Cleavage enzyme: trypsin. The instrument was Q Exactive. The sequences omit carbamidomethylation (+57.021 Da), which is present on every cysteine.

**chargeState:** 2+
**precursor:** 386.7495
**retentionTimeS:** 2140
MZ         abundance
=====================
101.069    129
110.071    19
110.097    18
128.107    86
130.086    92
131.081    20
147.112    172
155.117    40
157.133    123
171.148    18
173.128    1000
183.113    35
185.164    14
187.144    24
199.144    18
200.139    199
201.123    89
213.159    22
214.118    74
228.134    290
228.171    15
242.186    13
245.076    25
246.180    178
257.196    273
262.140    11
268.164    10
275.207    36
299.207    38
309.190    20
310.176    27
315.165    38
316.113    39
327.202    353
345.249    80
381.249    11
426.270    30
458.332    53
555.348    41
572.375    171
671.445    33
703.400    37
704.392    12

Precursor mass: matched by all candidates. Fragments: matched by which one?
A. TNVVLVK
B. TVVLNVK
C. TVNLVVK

TVNLVVK, labeled C. Match counts for b and y ions: 5 for A, 5 for B and 8 for C.

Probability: 99%
Assignments:
130.086 y1-NH3
147.112 y1
171.148 int(VV-CO)
173.128 a2
183.113 b2-H2O
185.164 int(LV-CO)
199.144 int(VV)
200.139 int(NL-CO)
201.123 b2
213.159 int(LV)
214.118 int(VN)
228.134 int(NL)
228.171 y2-H2O
246.180 y2
315.165 b3
327.202 int(VNL)
345.249 y3
426.270 int(VNLV)
458.332 y4
555.348 y5-NH3
572.375 y5
671.445 y6